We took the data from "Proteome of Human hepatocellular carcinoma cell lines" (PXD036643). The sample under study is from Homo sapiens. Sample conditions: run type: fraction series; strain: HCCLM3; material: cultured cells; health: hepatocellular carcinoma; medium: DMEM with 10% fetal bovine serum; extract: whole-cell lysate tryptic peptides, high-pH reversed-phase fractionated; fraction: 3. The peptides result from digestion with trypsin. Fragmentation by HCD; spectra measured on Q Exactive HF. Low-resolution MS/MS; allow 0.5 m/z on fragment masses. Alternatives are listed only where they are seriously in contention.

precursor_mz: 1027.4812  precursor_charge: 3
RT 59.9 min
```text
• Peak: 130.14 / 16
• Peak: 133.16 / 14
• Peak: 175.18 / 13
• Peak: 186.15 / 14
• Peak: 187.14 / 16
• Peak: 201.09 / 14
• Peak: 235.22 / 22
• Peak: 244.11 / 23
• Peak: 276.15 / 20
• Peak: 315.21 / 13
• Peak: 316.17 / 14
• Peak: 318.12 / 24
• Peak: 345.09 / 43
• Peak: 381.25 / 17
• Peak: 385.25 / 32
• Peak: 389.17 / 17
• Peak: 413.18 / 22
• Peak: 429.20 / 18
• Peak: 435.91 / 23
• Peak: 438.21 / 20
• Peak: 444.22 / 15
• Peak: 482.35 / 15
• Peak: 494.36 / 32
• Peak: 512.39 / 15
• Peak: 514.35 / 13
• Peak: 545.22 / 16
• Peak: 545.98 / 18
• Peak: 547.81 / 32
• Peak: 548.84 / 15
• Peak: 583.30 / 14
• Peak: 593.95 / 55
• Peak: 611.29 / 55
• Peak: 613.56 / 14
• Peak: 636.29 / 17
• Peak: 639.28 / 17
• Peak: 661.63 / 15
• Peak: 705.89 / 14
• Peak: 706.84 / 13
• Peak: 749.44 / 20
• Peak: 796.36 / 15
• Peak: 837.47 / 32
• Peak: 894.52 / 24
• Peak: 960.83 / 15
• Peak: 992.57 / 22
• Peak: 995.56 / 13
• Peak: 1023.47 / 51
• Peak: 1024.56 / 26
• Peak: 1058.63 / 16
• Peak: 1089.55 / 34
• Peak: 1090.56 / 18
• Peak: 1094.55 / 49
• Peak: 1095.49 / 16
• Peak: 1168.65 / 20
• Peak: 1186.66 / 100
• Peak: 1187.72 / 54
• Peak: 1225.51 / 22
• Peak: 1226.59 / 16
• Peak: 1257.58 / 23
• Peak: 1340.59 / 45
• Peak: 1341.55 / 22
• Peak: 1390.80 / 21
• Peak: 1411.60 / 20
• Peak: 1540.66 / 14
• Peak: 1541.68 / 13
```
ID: [Acetyl]-VSRPEPEGEAMDAELAVAPPGC[Carbamidomethyl]SHLGSFK (almost certain, 99%)
Mods: acetylation on the N-terminus and carbamidomethylation on C22 | Formula: C132H206N36O45S2 | Monoisotopic mass: 3079.4379 Da | Precursor error: -5.2 ppm | Bond coverage: 17 of 28 | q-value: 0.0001 | Organism: Homo sapiens | Observed mass: 3079.422 Da | Stretches of unproven order: V1-R3, P6-E7, L15-V17, G21-L25, S27-K29
Peak assignments: 130.14 y1-NH3; 201.09 a2; 276.15 y5^2+ or y2-H2O; 381.25 y3; 385.25 b3; 438.21 y4; 482.35 b4; 512.39 b9^2+; 514.35 y15^3+; 545.22 y10^2+; 547.81 b10^2+; 583.30 a5; 593.95 y11^2+; 611.29 b5; 613.56 b11^2+ or y18-H2O^3+; 837.47 b7; 894.52 b8; 992.57 y9; 1023.47 b9; 1024.56 b9 isotope; 1089.55 y10; 1090.56 y10 isotope; 1094.55 b10; 1095.49 b10 isotope; 1168.65 y11-H2O; 1186.66 y11; 1187.72 y11 isotope; 1225.51 b11; 1226.59 b11 isotope; 1257.58 y12; 1340.59 b12; 1341.55 b12 isotope; 1411.60 b13; 1540.66 b14; 1541.68 b14 isotope